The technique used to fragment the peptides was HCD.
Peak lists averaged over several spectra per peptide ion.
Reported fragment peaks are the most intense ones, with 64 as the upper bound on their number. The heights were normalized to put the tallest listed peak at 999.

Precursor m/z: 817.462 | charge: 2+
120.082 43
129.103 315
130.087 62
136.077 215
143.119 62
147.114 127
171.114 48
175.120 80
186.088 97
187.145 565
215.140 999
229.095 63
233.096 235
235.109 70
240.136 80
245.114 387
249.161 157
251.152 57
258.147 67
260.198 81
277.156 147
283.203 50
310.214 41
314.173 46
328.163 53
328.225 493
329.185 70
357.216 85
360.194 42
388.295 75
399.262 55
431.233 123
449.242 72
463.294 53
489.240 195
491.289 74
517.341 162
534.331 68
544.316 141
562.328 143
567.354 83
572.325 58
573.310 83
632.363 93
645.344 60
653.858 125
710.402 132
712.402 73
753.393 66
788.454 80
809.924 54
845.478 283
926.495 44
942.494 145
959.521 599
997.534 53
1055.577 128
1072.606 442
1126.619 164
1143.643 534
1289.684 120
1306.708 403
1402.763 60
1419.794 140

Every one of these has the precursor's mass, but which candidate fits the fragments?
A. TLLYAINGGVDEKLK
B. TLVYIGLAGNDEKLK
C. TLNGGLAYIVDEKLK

Answer: A (TLLYAINGGVDEKLK). Matched ions (b and y): 19 for A, 8 for B and 9 for C.

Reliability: 99%
Ion assignments:
129.103 y1-H2O
130.087 y1-NH3
136.077 imm Y
147.114 y1
187.145 a2
215.140 b2
229.095 int. NGG
235.109 int. YA
240.136 int. EK-H2O
249.161 int. LY-CO
258.147 int. EK
260.198 y2
277.156 int. LY
310.214 b3-H2O
328.163 int. NGGV
328.225 b3
388.295 y3
463.294 a4
491.289 b4
517.341 y4
534.331 a5
544.316 b5-H2O
562.328 b5
572.325 y11^2
632.363 y5
645.344 y12-NH3^2
653.858 y12^2
710.402 y13^2
788.454 y7
845.478 y8
942.494 y9-NH3
959.521 y9
1055.577 y10-NH3
1072.606 y10
1126.619 y11-NH3
1143.643 y11
1289.684 y12-NH3
1306.708 y12
1402.763 y13-NH3
1419.794 y13